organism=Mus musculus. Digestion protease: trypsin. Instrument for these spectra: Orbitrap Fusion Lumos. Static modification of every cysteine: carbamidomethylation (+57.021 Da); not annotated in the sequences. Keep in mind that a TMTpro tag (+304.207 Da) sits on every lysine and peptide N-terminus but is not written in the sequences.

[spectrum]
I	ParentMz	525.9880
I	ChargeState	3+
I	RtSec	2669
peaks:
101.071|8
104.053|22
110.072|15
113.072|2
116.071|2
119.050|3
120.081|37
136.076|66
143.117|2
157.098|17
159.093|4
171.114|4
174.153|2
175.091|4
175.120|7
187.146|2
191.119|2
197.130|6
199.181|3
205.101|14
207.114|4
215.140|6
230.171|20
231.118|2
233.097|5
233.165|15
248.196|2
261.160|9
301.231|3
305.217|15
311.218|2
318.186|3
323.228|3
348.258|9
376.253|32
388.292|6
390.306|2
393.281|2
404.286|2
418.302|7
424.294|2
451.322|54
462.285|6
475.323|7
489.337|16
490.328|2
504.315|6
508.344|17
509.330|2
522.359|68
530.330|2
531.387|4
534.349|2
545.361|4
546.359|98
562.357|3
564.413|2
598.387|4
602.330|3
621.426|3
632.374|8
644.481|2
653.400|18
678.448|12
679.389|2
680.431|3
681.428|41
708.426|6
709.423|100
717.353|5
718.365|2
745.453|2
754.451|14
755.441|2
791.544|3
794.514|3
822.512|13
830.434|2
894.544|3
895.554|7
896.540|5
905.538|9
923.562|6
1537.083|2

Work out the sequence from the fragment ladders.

A precursor at m/z 525.9880 with charge 3+ means a neutral mass of 1574.942 Da.

The y series is read from the C-terminus and starts from water plus a proton (19.018):
y1 451.322: +432.304 = K(+304.21)
y2 522.359: +71.037 = A
y3 653.400: +131.041 = M
y4 754.451: +101.051 = T
Delta (MH+ - last y): 821.50 = residues left unassigned

b series from the N-terminal end, starting value H+ (1.007):
b1 376.253: +375.246 = A with the terminal +304.21
b2 489.337: +113.084 = L/I
b3 546.359: +57.022 = G
b4 709.423: +163.064 = Y
b5 822.512: +113.089 = L/I
b6 923.562: +101.050 = T
MH+ - H2O - last b ion: 634.38 = residues left unassigned

Match = ALGYITMAK, mass (calc.) = 1574.935 Da. Note that the steps do not separate L from I.

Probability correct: 99%
Annotated peaks:
M immonium	104.05
Y immonium	136.08
internal-LG-CO	143.12
internal-LG	171.11
internal-IT-CO	187.15
internal-IT-H2O	197.13
internal-TM-CO	205.10
internal-IT	215.14
internal-TM	233.10
intact tag	305.22
a1	348.26
b1	376.25
y1	451.32
b2	489.34
y2	522.36
b3	546.36
y3	653.40
a4	681.43
b4	709.42
y4	754.45
a5	794.51
b5	822.51
b6-H2O	905.54
b6	923.56